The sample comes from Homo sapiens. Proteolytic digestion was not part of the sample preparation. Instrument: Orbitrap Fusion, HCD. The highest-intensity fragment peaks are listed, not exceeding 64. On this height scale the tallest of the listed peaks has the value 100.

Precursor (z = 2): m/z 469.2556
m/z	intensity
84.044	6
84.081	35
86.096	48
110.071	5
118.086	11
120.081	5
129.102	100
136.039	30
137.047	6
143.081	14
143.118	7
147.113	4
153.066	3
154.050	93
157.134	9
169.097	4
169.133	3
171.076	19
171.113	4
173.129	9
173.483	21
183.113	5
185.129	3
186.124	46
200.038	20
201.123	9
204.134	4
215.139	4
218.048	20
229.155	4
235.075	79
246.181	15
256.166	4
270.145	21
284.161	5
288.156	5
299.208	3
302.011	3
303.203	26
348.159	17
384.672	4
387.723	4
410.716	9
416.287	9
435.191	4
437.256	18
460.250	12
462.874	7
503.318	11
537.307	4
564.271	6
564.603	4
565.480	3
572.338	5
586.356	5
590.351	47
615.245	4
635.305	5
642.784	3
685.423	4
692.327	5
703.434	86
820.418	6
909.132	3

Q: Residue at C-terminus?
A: The residue is valine (V).

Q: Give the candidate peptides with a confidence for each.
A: SM[Oxidation]LSSLGKV [0.99]

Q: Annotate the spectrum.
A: Imm-K-NH3 = 84.081 | Imm-L/I = 86.096 | y1 = 118.086 | internal LG-CO = 143.118 | b2-CH4SO = 171.076 | internal LG = 171.113 | internal LS-CO = 173.129 | internal LS-H2O = 183.113 | internal GK = 186.124 | internal LS = 201.123 | y2-NH3 = 229.155 | b2 = 235.075 | y2 = 246.181 | internal LSS-H2O = 270.145 | b3-CH4SO = 284.161 | internal LSS = 288.156 | internal LGK = 299.208 | y3 = 303.203 | b3 = 348.159 | b8++ = 410.716 | y4 = 416.287 | b4 = 435.191 | p-CH4SO++ = 437.256 | p-H2O++ = 460.250 | y5 = 503.318 | y6-H2O = 572.338 | y6 = 590.351 | b6 = 635.305 | y7-H2O = 685.423 | b7 = 692.327 | y7 = 703.434 | b8 = 820.418

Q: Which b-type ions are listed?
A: b2, b3, b4, b6, b7 and b8.